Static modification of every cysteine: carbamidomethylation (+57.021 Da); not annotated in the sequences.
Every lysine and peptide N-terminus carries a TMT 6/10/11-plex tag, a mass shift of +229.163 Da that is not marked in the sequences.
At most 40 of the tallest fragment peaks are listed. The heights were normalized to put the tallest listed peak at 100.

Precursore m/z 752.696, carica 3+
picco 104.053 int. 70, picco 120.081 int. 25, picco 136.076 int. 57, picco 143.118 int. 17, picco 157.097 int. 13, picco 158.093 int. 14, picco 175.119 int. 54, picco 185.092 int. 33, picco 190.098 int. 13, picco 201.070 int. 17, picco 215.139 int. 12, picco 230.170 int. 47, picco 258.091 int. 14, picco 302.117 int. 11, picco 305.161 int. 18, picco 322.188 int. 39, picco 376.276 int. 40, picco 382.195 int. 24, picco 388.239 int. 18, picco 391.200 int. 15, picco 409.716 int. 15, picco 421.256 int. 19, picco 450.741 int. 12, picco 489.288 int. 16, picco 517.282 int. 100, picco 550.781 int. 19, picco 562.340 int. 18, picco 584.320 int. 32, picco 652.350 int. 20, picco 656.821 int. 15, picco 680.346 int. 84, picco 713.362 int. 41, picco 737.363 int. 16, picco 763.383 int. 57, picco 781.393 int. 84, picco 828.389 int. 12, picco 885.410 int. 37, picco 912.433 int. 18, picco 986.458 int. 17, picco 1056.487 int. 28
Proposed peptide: GTEYTMSGLTTGDEYVFR
Chance of being right: 99%
Chemical formula: C96[13C]4H151N22[15N]O34S | Intensity explained: 76% | Organism: Mus musculus | Measured neutral mass: 2255.066 Da | Order taken from the database: G1-T2, S7-G8, L9-T10
Marked peaks:
- 104.05: M immonium
- 120.08: F immonium
- 136.08: Y immonium
- 158.09: y1-NH3
- 175.12: y1
- 215.14: int. LT
- 230.17: cleaved tag
- 305.16: y2-NH3
- 322.19: y2
- 388.24: b2
- 421.26: y3
- 489.29: a3
- 517.28: b3
- 584.32: y4
- 652.35: a4
- 680.35: b4
- 713.36: y5
- 763.38: b5-H2O
- 781.39: b5
- 828.39: y6
- 885.41: y7
- 912.43: b6
- 986.46: y8
- 1056.49: b8

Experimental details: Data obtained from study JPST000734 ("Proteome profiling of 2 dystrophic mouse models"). Organism: Mus musculus. Sample details: strain: C57BL/6 background; material: tibialis anterior muscle; health: mixed: healthy and Duchenne muscular dystrophy models; time: 80 weeks of age; multiplexed genotypes: wild type, mdx, mdx52 (3 mice each); fraction: IEF fraction 23. For digestion, trypsin was used. Mass spectrometer: Q Exactive. Fragmentation method: HCD.